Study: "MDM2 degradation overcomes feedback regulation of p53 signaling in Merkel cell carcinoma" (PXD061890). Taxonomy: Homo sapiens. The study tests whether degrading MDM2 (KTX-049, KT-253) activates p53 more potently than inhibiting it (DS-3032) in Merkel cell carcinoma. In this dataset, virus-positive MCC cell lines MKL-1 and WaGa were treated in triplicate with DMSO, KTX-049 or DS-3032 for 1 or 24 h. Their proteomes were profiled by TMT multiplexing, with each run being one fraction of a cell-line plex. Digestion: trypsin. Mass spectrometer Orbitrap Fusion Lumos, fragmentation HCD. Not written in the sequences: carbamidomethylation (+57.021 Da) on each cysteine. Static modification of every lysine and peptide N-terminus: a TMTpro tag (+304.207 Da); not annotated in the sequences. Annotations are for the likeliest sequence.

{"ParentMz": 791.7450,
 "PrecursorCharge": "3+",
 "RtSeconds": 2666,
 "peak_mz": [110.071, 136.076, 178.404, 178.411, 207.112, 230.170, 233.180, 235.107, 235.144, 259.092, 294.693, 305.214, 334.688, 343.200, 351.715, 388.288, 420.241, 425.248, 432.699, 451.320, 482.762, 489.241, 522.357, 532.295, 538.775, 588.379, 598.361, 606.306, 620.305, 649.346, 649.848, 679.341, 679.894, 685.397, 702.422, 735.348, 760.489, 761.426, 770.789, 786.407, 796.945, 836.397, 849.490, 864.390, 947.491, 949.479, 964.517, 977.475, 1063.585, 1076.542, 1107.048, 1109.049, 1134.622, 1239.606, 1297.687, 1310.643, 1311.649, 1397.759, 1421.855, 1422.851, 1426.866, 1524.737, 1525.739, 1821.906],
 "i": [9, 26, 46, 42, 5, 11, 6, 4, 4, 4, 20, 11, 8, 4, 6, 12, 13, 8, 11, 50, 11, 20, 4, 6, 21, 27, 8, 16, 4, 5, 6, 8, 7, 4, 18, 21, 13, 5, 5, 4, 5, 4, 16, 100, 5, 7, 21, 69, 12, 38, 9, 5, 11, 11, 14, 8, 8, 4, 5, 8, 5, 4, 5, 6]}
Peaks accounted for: 110.071 [immonium H] | 136.076 [immonium Y] | 207.112 [internal-YA-CO] | 235.107 [internal-YA] | 259.092 [internal-EE] | 294.693 [y2++] | 305.214 [cleaved tag] | 343.200 [y3-NH3++] | 351.715 [y3++] | 420.241 [b1] | 425.248 [y4++] | 451.320 [y1] | 482.762 [y5++] | 532.295 [y6++] | 588.379 [y2] | 606.306 [b3] | 649.346 [y8++] | 649.848 [y8++ isotope] | 685.397 [y3-NH3] | 702.422 [y3] | 735.348 [b4] | 836.397 [a5] | 849.490 [y4] | 864.390 [b5] | 947.491 [y5-NH3] | 949.479 [a6] | 964.517 [y5] | 977.475 [b6] | 1063.585 [y6] | 1076.542 [b7] | 1134.622 [y7] | 1239.606 [b8] | 1297.687 [y8] | 1310.643 [b9] | 1311.649 [b9 isotope] | 1524.737 [b11] | 1525.739 [b11 isotope]
Putative IDs:
- DGEEEIVYAVDFNHK	very strong
Formula: C94[13C]14H163N21[15N]4O34; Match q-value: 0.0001; Protein: Cleavage and polyadenylation specificity factor subunit 2 (CPSF2, Q9P2I0); Species: Homo sapiens; Order not shown by the fragments: G2-E3